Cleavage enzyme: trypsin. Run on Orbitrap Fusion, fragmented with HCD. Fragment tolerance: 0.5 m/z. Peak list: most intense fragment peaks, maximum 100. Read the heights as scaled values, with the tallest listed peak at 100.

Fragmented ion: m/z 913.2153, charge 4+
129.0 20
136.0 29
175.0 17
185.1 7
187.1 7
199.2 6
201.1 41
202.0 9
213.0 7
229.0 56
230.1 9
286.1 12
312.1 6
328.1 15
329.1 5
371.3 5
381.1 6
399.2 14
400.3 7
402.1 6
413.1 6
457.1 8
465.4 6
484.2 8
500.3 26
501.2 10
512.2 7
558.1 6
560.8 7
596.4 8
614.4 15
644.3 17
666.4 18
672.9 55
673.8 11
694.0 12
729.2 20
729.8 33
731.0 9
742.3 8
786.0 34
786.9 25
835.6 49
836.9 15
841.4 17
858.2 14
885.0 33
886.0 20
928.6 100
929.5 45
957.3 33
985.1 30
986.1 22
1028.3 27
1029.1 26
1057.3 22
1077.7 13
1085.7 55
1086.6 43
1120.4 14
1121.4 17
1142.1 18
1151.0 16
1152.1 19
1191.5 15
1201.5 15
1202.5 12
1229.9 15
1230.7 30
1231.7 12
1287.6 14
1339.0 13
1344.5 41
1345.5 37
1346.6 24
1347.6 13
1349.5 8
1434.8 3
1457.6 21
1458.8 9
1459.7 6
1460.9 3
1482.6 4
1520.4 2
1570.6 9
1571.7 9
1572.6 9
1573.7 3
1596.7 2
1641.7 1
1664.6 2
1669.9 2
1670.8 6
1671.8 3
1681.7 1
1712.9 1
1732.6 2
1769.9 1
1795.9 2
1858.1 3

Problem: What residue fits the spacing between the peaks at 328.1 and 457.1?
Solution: Delta = 129.0; match: glutamate (E) (residue mass 129.0).

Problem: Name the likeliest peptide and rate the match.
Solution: VEVETGKDVYAGTMNSISVVLIGSGGESQKNPLDR
Match probability: 99%
Could also be: n/a

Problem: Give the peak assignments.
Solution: y18++ (928.6), b2 (229.0), y13++ (672.9), y21++ (1085.7), y16++ (835.6), y13 (1344.5), a2 (201.1), y13 M+1 (1345.5), y15++ (786.0), y17++ (885.0), y14++ (729.8), y8 or b9 (957.3), y19++ (985.1), Y immonium (136.0), y20++ (1028.3), y4 (500.3), y14 (1457.6), y22-H2O++ (1142.1), y12++ (644.3), b16++ or b8-NH3 (841.4), y1 (175.0), y22++ (1151.0), y23++ (1201.5), b3 (328.1), y5 (614.4), y24++ (1229.9), b11 (1191.5), b10 (1120.4), y12 (1287.6), b8 (858.2), y4 M+1 (501.2), y15 (1570.6), y14 M+1 (1458.8), y15 M+1 (1571.7), b13 (1349.5), y6 (742.3), b4 (457.1), b10++ (560.8), b5 (558.1), y16 (1669.9), b16 (1681.7)

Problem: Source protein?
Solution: Arachidonate 12-lipoxygenase, 12R type S homeolog (alox12b.S, Q5FWK8), residues 6 to 40; number of other genes with the same peptide: 1.